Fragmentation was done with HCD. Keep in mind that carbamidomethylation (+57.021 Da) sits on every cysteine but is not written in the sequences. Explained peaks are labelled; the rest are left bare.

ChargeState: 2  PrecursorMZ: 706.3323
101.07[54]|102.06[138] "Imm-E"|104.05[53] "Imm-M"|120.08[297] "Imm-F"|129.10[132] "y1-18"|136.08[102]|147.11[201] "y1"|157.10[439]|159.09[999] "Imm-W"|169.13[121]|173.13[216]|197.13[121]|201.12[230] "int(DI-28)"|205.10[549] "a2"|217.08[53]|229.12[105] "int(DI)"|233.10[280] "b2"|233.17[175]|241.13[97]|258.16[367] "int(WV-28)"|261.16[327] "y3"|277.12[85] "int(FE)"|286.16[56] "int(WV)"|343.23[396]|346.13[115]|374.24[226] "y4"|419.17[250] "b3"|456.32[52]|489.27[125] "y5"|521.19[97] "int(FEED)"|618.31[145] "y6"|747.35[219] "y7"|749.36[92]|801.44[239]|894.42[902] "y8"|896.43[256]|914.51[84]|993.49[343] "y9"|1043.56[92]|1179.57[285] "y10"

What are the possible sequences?
TMWVFEEDIGGK
How sure: 0.99

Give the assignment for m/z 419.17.
mz=419.17; ion=b3; description=the first 3 residues (TMW), charge 1+

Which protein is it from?
Glycerol-3-phosphate dehydrogenase [NAD(+)], cytoplasmic (GPD1, P21695), residues 37 to 48.